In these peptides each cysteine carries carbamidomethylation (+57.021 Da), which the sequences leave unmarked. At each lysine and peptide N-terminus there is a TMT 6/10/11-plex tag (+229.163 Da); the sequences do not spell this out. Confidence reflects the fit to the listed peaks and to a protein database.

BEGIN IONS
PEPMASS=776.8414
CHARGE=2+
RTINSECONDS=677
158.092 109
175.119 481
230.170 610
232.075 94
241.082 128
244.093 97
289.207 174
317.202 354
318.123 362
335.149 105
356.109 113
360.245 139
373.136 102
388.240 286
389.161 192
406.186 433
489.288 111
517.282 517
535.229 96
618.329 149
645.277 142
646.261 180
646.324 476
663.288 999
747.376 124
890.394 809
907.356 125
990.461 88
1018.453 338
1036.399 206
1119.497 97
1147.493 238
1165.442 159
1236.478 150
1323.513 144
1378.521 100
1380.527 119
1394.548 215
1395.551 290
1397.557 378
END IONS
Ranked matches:
1) SAEEEDQEACR | 0.99
Calculated monoisotopic mass: 1551.6674 Da
Precursor mass error: +0.5 ppm
Intensity explained: 84%
Cleavages seen: 9 of 10
Organism: Rattus norvegicus
What each peak is: {"y1-17": 158.092, "y1": 175.119, "tag ion": 230.170, "int AC": 232.075, "int DQ": 244.093, "a1": 289.207, "b1": 317.202, "y2-17": 318.123, "y2": 335.149, "a2": 360.245, "int EDQ": 373.136, "b2": 388.240, "y3-17": 389.161, "y3": 406.186, "a3": 489.288, "b3": 517.282, "y4": 535.229, "a4": 618.329, "y5-18": 645.277, "y5-17": 646.261, "b4": 646.324, "y5": 663.288, "b6": 890.394, "y7": 907.356, "a7": 990.461, "b7": 1018.453, "y8": 1036.399, "a8": 1119.497, "b8": 1147.493, "y9": 1165.442, "y10": 1236.478}

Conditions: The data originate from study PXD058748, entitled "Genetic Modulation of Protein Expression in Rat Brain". Derived from Rattus norvegicus. Enzyme used for proteolysis: trypsin. MS instrument: Orbitrap Fusion | fragmentation: HCD.